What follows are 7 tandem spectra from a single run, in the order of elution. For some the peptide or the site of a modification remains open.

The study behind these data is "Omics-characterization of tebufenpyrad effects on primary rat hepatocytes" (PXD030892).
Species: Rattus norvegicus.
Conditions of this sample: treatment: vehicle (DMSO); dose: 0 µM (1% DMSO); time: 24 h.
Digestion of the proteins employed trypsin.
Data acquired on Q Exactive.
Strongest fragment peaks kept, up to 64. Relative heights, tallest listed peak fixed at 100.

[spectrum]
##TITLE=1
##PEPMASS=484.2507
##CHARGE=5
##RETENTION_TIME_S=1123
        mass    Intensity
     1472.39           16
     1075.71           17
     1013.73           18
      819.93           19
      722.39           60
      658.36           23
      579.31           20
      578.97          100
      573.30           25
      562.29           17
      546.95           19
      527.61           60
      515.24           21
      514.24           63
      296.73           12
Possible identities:
  DNRQPAPGHQTTLRIEGNQGAR isolated at M+1 | 0.60
Peak labels: b4 = 514.24, y14^3 = 527.61, y16^3 = 578.97, y12^2 = 658.36, y13^2 = 722.39

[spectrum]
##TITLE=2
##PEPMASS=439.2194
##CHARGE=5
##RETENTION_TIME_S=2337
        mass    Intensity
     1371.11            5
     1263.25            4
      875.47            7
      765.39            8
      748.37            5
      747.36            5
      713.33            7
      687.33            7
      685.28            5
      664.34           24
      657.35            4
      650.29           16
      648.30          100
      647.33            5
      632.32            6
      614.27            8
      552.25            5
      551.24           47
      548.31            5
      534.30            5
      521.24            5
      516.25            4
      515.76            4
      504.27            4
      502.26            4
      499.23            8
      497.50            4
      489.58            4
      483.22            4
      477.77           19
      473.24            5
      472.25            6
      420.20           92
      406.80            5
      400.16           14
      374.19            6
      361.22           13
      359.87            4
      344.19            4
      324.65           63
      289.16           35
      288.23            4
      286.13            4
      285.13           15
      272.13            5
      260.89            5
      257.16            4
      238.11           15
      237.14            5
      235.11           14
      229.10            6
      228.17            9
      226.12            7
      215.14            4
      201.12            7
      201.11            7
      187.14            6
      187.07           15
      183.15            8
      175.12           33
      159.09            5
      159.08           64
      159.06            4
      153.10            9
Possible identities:
  DADFHVDKSTTVKVPMMNR isolated at M+1 | 0.99
Peak labels: a2 = 159.08, y1 = 175.12, b2 = 187.07, internal TV = 201.12, internal VK = 228.17, internal HV = 237.14, y2-NH3 = 272.13, internal FH = 285.13, y2 = 289.16, y5^2 = 324.65, y6^2 = 374.19, internal DFH = 400.16, y3 = 420.20, b9-H2O^2 = 499.23, y4 = 551.24, y11^2 = 632.32, y5 = 648.30, b12-NH3^2 = 650.29, b6 = 685.28, y6 = 747.36, y6 iso1 = 748.37, y7 = 875.47

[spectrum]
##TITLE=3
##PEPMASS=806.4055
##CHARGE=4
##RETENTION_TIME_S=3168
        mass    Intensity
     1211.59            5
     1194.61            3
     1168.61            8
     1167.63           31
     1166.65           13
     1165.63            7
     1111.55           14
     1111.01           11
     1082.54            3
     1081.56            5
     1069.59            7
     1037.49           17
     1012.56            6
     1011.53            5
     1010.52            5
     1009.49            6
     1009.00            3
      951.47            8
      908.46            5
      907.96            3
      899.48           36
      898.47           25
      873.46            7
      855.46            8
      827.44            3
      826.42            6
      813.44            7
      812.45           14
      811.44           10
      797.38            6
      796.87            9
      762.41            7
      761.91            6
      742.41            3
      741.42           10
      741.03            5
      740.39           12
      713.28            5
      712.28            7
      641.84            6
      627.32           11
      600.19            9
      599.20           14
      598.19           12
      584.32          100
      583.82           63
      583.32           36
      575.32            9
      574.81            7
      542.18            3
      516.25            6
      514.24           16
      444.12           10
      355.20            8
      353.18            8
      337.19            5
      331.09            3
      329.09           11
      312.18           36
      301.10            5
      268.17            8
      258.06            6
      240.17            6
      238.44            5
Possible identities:
  ELQAGTSLSLFGDSYETQVIAHGQGSSKGPR isolated at M+2 | 0.90
Peak labels: b3-H2O = 353.18, y21^3 = 741.03, y15^2 = 761.91, y15^2 iso1 = 762.41, y16^2 = 826.42, y9-H2O = 855.46, y9 = 873.46, y17^2 = 907.96, y18^2 = 951.47, y19^2 = 1009.00, y10 = 1010.52, y10 iso1 = 1011.53, y20^2 = 1037.49, y11 = 1081.56, y21^2 = 1111.01, y12 = 1194.61

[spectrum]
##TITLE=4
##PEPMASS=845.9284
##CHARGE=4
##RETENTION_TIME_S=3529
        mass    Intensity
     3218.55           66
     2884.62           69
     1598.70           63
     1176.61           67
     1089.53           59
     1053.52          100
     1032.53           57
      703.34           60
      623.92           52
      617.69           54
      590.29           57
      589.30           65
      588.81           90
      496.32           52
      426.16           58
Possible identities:
  C(cam)QHSVLGDFKPYRPGQAYVPC(cam)YFIHVLK isolated at M+1 | 0.60
Peak labels: b3 = 426.16, y4 = 496.32, y9^2 = 588.81, y9 = 1176.61

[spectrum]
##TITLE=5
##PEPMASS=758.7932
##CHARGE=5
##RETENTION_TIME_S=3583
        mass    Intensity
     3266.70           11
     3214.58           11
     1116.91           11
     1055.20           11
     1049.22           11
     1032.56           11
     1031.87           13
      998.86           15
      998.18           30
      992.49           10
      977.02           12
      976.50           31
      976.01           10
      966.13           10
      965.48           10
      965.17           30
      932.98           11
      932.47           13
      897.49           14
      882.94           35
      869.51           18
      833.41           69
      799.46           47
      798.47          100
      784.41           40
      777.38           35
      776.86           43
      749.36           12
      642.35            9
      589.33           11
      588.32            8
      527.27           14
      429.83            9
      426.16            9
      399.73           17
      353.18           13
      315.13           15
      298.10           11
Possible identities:
  ANEQLAAVVAETQKNGTISVVLGGDHSMAIGSISGHAR isolated at M+1 | 0.65
  ANEQLAAVVAETQKN(deam)GTISVVLGGDHSMAIGSISGHAR | 0.20
Deamidation and a 13C precursor both add about 1 Da.
Peak labels for the leading candidate: b3-NH3 = 298.10, b3 = 315.13, b4-NH3 = 426.16, y5 = 527.27, y16^2 = 776.86, y8 = 784.41, y17^2 = 833.41, y18^2 = 882.94, y9 = 897.49, y19^2 = 932.47, y29^3 = 965.17, y20^2 = 976.01, y30^3 = 998.18

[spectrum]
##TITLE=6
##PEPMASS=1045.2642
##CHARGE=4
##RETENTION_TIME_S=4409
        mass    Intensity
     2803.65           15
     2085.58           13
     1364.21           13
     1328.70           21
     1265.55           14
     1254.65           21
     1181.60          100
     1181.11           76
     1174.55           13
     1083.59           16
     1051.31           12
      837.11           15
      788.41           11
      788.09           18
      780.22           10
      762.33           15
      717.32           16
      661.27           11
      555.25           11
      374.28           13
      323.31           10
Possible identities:
  ATIANMC(cam)PEYGATAAFFPVDDVSIAYLVQTGREEDKVK isolated at M+1 | 0.60
Peak labels: y3 = 374.28, b7 = 762.33, y21^2 = 1181.11, y22^2 = 1254.65

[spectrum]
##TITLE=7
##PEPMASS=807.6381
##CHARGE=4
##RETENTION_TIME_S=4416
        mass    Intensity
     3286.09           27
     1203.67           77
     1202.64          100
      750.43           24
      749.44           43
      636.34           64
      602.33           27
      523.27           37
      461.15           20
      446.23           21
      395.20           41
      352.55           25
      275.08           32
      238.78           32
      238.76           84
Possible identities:
  MVNSVEGC(cam)AGDALAGFVAC(cam)NPDLQLLQGYR isolated at M+2 | 0.55
Peak labels: internal C(cam)N = 275.08, y3 = 395.20, y4 = 523.27, y5 = 636.34, y6 = 749.44, y10 = 1202.64